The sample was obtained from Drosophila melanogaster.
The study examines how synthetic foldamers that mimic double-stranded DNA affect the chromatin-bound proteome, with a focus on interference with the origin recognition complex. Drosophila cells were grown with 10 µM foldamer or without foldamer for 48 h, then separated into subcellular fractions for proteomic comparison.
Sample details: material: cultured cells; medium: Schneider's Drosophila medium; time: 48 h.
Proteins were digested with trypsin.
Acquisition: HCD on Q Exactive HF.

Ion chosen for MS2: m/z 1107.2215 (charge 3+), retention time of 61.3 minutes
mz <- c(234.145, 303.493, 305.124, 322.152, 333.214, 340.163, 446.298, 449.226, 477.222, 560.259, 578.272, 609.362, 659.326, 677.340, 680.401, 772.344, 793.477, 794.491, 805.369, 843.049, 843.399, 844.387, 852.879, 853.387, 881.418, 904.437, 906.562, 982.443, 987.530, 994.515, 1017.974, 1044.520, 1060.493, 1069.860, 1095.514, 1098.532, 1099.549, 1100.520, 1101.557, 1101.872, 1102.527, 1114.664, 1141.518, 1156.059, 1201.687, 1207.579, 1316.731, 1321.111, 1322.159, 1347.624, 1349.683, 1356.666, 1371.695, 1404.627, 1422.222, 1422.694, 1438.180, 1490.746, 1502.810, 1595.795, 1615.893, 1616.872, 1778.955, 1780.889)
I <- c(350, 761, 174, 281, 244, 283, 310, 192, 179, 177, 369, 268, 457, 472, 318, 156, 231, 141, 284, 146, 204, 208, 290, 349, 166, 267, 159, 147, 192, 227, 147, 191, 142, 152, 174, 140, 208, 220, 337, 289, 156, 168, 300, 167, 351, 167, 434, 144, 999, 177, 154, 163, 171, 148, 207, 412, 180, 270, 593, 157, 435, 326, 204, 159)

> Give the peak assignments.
[(234.145, "y2"), (333.214, "y3"), (446.298, "y4"), (609.362, "y5"), (680.401, "y6"), (793.477, "y7"), (906.562, "y8"), (1114.664, "y10"), (1201.687, "y11"), (1316.731, "y12"), (1502.810, "y13"), (1615.893, "y14"), (1778.955, "y15"), (1044.520, "y18^2"), (1322.159, "y23^2"), (1371.695, "y24^2"), (1422.222, "y25^2"), (1490.746, "y26^2"), (340.163, "b3"), (477.222, "b4"), (578.272, "b5"), (677.340, "b6"), (1347.624, "b12"), (1404.627, "b13"), (852.879, "b15^2"), (322.152, "b3-18"), (560.259, "b5-18"), (659.326, "b6-18"), (1099.549, "b10-18"), (449.226, "a4"), (1101.557, "parent-17^3"), (853.387, "b15^2 isotope")]

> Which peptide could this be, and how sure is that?
NPQHTVPTLEDDGHYIWDSHAIIAYLVSK (confident)

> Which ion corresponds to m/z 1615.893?
The ion at m/z 1615.893 is y14, corresponding to the last 14 residues (IWDSHAIIAYLVSK), charge 1+.